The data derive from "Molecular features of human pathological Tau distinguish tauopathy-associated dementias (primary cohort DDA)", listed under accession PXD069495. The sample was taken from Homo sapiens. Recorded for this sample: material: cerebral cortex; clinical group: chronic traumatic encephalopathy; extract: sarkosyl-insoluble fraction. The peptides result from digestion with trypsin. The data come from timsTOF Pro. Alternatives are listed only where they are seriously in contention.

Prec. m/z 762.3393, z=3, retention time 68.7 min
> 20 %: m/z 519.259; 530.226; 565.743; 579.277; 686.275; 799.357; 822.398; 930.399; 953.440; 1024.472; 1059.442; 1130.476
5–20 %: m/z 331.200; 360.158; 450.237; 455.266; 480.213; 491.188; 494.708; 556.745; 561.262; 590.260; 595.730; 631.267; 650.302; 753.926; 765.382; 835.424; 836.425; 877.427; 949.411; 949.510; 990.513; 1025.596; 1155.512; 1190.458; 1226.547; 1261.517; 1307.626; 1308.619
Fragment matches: y4 (450.237); y5 +E (579.277); y7 +SV (765.382); y8 +G (822.398); y9 +M (953.440); y10 +A (1024.472); y11 +M (1155.512); y12 +A (1226.547); b7 (686.275); b8 +L (799.357); b9 +M (930.399); b10 +E (1059.442); b10++ (530.226); b11 +A (1130.476); b11++ (565.743); b12 +M (1261.517); b12++ (631.267); y5-H2O (561.262); internal-DLM (360.158)
Possible sequences:
1. ASSHSTDLMEAMAMGSVEAS[-18.0106]YK | moderate, 75%
2. ASSHSTDLMEAMAMGSVE[-18.0106]ASYK | very weak, 5%
3. none of these | very weak, 20%
The site of the modification is ambiguous.
Taxon: Homo sapiens